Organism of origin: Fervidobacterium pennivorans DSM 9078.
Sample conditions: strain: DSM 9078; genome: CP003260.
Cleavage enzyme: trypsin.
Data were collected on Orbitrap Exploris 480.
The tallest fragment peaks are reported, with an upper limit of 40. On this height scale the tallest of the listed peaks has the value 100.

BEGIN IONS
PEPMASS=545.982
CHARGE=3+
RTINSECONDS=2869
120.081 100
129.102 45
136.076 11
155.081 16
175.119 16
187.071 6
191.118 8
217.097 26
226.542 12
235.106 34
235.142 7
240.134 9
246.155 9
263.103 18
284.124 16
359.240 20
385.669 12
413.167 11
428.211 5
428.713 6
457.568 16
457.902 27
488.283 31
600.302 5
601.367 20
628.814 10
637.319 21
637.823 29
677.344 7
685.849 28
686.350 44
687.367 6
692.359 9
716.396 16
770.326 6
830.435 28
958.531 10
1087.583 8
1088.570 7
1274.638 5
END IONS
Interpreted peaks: b8(2+) 488.283; y1-H2O 129.102; b7-NH3 830.435; b8-NH3 958.531; a2 235.142; imm. Y 136.076
Call: VYKDVIEKLNSVTK
Match confidence: 60%
Not ruled out: anything else (40%)